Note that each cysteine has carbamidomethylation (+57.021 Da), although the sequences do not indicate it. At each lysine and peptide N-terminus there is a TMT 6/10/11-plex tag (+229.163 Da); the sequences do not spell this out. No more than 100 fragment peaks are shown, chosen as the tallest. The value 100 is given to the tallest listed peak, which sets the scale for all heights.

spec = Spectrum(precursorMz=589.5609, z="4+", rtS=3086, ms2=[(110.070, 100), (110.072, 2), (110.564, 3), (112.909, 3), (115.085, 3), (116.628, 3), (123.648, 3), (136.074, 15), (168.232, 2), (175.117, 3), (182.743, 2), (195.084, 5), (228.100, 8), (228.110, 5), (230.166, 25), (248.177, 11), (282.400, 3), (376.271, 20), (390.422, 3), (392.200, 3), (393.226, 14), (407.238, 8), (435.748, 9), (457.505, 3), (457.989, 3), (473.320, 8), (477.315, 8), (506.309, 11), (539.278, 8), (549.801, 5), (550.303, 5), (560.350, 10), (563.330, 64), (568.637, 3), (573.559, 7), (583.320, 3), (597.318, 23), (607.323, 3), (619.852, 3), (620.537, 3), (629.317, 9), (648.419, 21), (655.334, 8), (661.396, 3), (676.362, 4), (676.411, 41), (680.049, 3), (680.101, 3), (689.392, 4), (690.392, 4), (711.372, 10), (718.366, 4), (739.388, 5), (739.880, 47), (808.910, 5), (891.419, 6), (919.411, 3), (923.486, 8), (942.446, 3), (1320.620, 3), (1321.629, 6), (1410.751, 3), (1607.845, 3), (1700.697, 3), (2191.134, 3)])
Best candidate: YLGLHGLDNRAYEM(+15.99)TK 0.99
Modified residues: oxidation on M14
Error: -13.3 ppm
Share of listed intensity explained: 65%
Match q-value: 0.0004
Organism: Mus musculus
Observed mass: 2354.214 Da
Residues the ladder does not order: L7-D8, N9-M14
Labelled peaks: 376.271 [y1]; 477.315 [y2]; 629.317 [y8++]; 393.226 [b1]; 506.309 [b2]; 563.330 [b3]; 676.411 [b4]; 407.238 [b5++]; 435.748 [b6++]; 549.801 [b8++]; 560.350 [y3-CH4SO]; 607.323 [y3-NH3]; 689.392 [y4-CH4SO]; 923.486 [y6-CH4SO]; 597.318 [y8-CH4SO++]; 676.362 [b10-NH3++]; 648.419 [a4]; 573.559 [p-CH4SO++++]; 110.070 [imm H]; 136.074 [imm Y]; 230.166 [intact tag]; 550.303 [b8++ iso1]

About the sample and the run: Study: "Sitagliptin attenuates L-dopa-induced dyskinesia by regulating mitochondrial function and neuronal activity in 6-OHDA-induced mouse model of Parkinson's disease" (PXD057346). Sample: Mus musculus. Recorded for this sample: run type: fraction series; material: striatum; mixed conditions: vehicle + L-dopa and sitagliptin + L-dopa; fraction: fraction 11. Proteolytic enzyme: trypsin. Note that the data were acquired on Orbitrap Exploris 240 with HCD fragmentation.